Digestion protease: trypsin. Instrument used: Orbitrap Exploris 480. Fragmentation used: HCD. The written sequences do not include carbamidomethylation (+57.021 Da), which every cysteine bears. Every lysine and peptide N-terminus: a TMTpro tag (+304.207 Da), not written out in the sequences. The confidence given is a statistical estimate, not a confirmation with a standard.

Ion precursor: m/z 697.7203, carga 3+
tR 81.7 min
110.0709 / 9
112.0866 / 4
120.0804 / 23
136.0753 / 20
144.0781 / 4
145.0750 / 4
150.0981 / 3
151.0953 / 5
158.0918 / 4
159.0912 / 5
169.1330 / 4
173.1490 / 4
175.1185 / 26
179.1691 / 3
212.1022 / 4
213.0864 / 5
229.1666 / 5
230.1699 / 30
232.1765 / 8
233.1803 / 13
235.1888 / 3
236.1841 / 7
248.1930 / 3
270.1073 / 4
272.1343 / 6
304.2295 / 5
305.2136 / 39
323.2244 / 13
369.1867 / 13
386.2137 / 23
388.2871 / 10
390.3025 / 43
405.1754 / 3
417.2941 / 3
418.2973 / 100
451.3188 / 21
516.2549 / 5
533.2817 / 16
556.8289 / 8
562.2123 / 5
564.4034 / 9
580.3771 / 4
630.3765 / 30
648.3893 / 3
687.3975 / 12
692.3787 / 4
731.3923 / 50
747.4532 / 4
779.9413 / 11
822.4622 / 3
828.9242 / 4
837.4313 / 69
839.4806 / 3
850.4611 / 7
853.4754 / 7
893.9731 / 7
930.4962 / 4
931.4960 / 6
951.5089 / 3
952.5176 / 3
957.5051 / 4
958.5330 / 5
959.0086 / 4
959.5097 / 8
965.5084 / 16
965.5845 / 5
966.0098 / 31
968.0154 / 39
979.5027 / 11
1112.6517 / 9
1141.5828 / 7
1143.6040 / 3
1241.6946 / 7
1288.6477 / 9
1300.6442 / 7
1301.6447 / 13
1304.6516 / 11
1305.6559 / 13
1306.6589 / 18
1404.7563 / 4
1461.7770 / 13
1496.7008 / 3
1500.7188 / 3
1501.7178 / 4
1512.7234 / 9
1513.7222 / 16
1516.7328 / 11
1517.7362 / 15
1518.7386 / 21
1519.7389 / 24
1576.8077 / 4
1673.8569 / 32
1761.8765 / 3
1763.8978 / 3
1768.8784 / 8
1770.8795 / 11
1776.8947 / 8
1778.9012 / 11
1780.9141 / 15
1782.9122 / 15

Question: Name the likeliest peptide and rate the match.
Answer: LPDGYEFKFPNR (confident, 99%)

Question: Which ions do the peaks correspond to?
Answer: 418.2973: b1; 837.4313: y11++; 731.3923: y9++; 390.3025: a1; 305.2136: cleaved tag; 1673.8569: y11; 630.3765: b3; 175.1185: y1; 120.0804: imm F; 386.2137: y3; 136.0753: imm Y; 533.2817: y4; 1461.7770: y9; 369.1867: y3-NH3; 687.3975: b4; 979.5027: b6; 779.9413: b8++; 1112.6517: y6; 556.8289: y6++; 1241.6946: y7; 850.4611: b5; 853.4754: b9++; 272.1343: y2-NH3; 562.2123: internal PDGYE; 965.5845: y5; 213.0864: internal PD; 516.2549: y4-NH3; 212.1022: internal PN; 580.3771: internal FK; 1404.7563: y8; 270.1073: internal PDG; 158.0918: y1-NH3; 112.0866: imm R-NH3; 828.9242: y11-NH3++; 1576.8077: y10; 952.5176: a6 13C; 822.4622: a5; 951.5089: a6

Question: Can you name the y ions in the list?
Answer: y1, y3, y4, y5, y6, y7, y8, y9, y10 and y11.

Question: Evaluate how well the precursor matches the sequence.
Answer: Since the calculated m/z is 697.7221, the error works out to -2.6 ppm.

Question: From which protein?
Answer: Galectin-1 (LGALS1, P09382), residues 101 to 112.